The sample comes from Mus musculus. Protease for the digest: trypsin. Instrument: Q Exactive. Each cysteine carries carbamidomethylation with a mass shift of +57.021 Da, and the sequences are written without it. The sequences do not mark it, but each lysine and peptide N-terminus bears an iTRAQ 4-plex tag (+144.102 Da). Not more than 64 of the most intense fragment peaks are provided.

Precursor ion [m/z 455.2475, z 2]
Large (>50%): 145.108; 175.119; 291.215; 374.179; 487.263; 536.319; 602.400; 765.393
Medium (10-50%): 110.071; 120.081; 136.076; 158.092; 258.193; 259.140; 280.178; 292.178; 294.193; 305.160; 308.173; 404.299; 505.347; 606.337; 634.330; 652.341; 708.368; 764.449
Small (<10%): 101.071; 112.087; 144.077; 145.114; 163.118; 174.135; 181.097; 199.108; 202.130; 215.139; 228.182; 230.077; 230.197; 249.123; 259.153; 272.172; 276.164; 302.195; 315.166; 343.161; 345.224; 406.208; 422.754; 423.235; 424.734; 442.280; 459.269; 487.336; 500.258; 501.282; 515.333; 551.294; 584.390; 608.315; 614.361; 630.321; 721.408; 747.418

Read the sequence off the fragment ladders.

Neutral precursor mass: 908.480 Da, from m/z 455.2475 at charge 2+.

We read the y series from the C-terminus, starting from water plus a proton (19.018):
y1 175.119: +156.101 = R
y2 276.164: +101.045 = T
y3 423.235: +147.071 = F
y4 536.319: +113.084 = L/I
y6 708.368: +172.049 = a mass that would fit D + G
Spacing between the final y ion and MH+: 201.12 = G with the terminal +144.10

From a start of one proton (1.007), the b ions read from the N-terminal end:
b1 202.130: +201.123 = G with the terminal +144.10
b2 259.153: +57.023 = G
b3 374.179: +115.026 = D
b4 487.263: +113.084 = L/I
b5 634.330: +147.067 = F
From: last b ion; to: whole peptide (MH+ - H2O); difference: 257.15 = a mass that would fit R + T

GGDLFTR is the matched peptide, and its calculated mass is 908.484 Da. These steps cannot tell L from I.

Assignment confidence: high, 99%
Fragment assignments: 112.087 (imm R-NH3) | 120.081 (imm F) | 145.108 (tag ion) | 158.092 (y1-NH3) | 174.135 (a1) | 175.119 (y1) | 202.130 (b1) | 259.140 (y2-NH3) | 259.153 (b2) | 276.164 (y2) | 374.179 (b3) | 406.208 (y3-NH3) | 423.235 (y3) | 459.269 (a4) | 487.263 (b4) | 536.319 (y4) | 606.337 (a5) | 634.330 (b5) | 708.368 (y6)